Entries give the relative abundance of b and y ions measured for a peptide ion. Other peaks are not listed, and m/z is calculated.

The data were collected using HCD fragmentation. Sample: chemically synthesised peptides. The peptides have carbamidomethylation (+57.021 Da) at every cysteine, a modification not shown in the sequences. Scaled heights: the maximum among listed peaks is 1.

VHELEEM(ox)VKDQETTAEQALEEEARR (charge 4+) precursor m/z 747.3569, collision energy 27
BEGIN PEAKS
237.135 [0.786] = b2
366.177 [0.214] = b3
752.374 [0.143] = y13²⁺
793.708 [0.071] = y20³⁺
816.895 [0.071] = y14²⁺
836.722 [0.143] = y21³⁺
874.417 [0.286] = y22³⁺
880.924 [0.071] = y15²⁺
917.431 [1.000] = y23³⁺
938.438 [0.214] = y16²⁺
END PEAKS

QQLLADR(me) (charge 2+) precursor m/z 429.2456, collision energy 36
BEGIN PEAKS
189.135 [1.000] = y1
257.124 [0.070] = b2
304.162 [0.180] = y2
370.208 [0.020] = b3
375.199 [0.840] = y3
488.283 [0.810] = y4
601.367 [0.740] = y5
729.425 [0.060] = y6
END PEAKS

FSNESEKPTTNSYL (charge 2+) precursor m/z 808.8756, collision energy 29
BEGIN PEAKS
132.102 [0.130] = y1
235.108 [0.250] = b2
295.165 [1.000] = y2
349.151 [0.240] = b3
382.197 [0.090] = y3
478.193 [0.420] = b4
565.225 [0.120] = b5
597.288 [0.060] = y5
618.281 [0.150] = b11²⁺
661.797 [0.400] = b12²⁺
694.268 [0.210] = b6
795.388 [0.440] = y7
822.363 [0.230] = b7
919.416 [0.080] = b8
923.483 [0.280] = y8
1020.463 [0.170] = b9
1052.526 [0.140] = y9
1121.511 [0.230] = b10
1139.558 [0.430] = y10
1235.554 [0.240] = b11
1268.600 [0.090] = y11
1322.586 [0.550] = b12
1382.643 [0.150] = y12
1469.675 [0.070] = y13
END PEAKS

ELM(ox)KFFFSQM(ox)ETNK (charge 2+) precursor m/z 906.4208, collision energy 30
BEGIN PEAKS
147.113 [0.170] = y1
243.134 [0.210] = b2
261.156 [0.310] = y2
362.203 [0.330] = y3
390.169 [0.380] = b3
491.246 [0.200] = y4
518.264 [0.100] = b4
638.281 [0.220] = y5
665.333 [0.340] = b5
711.840 [0.290] = y11²⁺
766.340 [0.160] = y6
785.357 [0.240] = y12²⁺
812.401 [0.180] = b6
841.899 [0.080] = y13²⁺
853.372 [0.600] = y7
959.470 [0.070] = b7
1000.440 [0.680] = y8
1046.502 [0.050] = b8
1147.509 [1.000] = y9
1294.577 [0.760] = y10
1422.672 [0.270] = y11
1450.638 [0.050] = b11
END PEAKS

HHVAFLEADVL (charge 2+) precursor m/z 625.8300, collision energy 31
BEGIN PEAKS
132.102 [0.090] = y1
231.170 [0.130] = y2
275.125 [0.180] = b2
296.653 [0.040] = b5²⁺
353.195 [0.130] = b6²⁺
374.194 [0.180] = b3
417.716 [0.560] = b7²⁺
445.231 [0.190] = b4
453.235 [0.170] = b8²⁺
510.749 [0.440] = b9²⁺
592.299 [0.530] = b5
705.383 [0.520] = b6
834.426 [0.290] = b7
905.463 [0.110] = b8
1020.490 [1.000] = b9
1119.558 [0.050] = b10
END PEAKS

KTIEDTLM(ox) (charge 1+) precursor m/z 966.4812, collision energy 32
BEGIN PEAKS
166.053 [0.340] = y1
230.150 [0.150] = b2
279.137 [0.280] = y2
343.234 [0.250] = b3
380.185 [0.090] = y3
472.277 [0.460] = b4
587.304 [0.790] = b5
624.255 [0.080] = y5
688.351 [0.580] = b6
801.435 [1.000] = b7
END PEAKS

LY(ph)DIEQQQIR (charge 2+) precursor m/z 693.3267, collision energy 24
BEGIN PEAKS
175.119 [0.330] = y1
288.203 [0.200] = y2
357.121 [0.630] = b2
416.262 [0.280] = y3
472.148 [0.850] = b3
544.320 [0.450] = y4
585.232 [0.480] = b4
636.785 [0.060] = y9²⁺
672.379 [0.710] = y5
714.275 [0.290] = b5
801.421 [1.000] = y6
842.333 [0.140] = b6
914.505 [0.240] = y7
970.392 [0.090] = b7
1029.532 [0.640] = y8
1098.450 [0.090] = b8
1211.534 [0.110] = b9
1272.562 [0.120] = y9
END PEAKS

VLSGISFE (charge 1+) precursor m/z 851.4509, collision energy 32
BEGIN PEAKS
148.060 [0.170] = y1
213.160 [0.470] = b2
295.129 [0.410] = y2
300.192 [0.160] = b3
357.213 [1.000] = b4
382.161 [0.240] = y3
470.297 [0.220] = b5
495.245 [0.040] = y4
552.266 [0.030] = y5
557.329 [0.090] = b6
639.298 [0.070] = y6
704.398 [0.030] = b7
END PEAKS